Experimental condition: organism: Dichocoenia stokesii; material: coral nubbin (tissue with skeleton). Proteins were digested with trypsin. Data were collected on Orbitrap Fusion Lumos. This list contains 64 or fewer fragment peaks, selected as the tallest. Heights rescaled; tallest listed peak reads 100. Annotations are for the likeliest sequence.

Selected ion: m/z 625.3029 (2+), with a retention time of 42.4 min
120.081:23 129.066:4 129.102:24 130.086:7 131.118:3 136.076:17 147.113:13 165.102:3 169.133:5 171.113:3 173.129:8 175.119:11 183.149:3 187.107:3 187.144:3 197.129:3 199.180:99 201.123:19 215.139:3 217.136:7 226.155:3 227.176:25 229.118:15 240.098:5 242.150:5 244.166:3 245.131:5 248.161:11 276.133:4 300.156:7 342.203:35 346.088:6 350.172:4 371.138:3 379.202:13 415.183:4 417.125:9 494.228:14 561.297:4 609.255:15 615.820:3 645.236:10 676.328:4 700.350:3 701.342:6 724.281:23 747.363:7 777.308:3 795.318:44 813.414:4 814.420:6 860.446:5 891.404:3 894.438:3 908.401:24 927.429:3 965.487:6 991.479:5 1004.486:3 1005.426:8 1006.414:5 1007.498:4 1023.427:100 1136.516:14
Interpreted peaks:
y(9): 1023.427
a(2): 199.180
y(7): 795.318
b(3): 342.203
b(2): 227.176
y(8): 908.401
y(1)-H2O: 129.102
y(6): 724.281
internal-IN[Deamidated]-CO: 201.123
y(5): 609.255
internal-IN[Deamidated]: 229.118
y(10): 1136.516
y(4): 494.228
y(3): 379.202
y(1): 147.113
y(2): 248.161
internal-ADDD: 417.125
y(9)-H2O: 1005.426
internal-N[Deamidated]LA: 300.156
y(1)-NH3: 130.086
internal-DDD: 346.088
internal-N[Deamidated]LAD: 415.183
y(7)-H2O: 777.308
Ranking:
* LIN[Deamidated]LADDDMTK 99%
PTMs: deamidation on N3; Formula: C52H88N12O21S; Mass error: +0.4 ppm; Intensity explained: 71%; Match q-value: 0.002